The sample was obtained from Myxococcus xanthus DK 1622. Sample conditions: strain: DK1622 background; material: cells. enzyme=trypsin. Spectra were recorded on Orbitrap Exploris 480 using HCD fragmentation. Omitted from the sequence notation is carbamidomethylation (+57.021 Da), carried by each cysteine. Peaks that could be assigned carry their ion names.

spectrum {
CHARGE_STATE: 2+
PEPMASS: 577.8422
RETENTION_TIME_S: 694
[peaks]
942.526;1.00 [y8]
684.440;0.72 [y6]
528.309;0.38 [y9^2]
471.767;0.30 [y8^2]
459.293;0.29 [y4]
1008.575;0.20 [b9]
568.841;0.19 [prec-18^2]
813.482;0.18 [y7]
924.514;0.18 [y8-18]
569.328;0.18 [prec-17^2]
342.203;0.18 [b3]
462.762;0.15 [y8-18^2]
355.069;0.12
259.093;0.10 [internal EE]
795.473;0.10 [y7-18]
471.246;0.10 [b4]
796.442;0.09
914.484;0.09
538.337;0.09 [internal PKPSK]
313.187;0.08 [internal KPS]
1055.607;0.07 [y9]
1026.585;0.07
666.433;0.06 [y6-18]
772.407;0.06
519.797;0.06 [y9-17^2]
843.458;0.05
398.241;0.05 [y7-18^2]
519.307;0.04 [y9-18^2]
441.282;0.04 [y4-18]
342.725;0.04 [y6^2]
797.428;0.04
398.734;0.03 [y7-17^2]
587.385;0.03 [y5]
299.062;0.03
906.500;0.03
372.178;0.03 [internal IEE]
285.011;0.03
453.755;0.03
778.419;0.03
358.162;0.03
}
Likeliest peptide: VIEEPKPSKK
Estimated probability: 99%
Alternative assignments: nothing close
Modifications: none
Theoretical neutral mass: 1153.6707 Da
Precursor error: -0.7 ppm
Share of listed intensity explained: 88%
Bond coverage: 7 of 9
Protein: Large ribosomal subunit protein bL19 (rplS, Q1D6I1)
Protein positions: 113-122
Protein's organism: Myxococcus xanthus
Precursor neutral mass: 1153.670 Da
Specificity: one end was not made by the enzyme
Order not fixed by the main ion series: P7-K9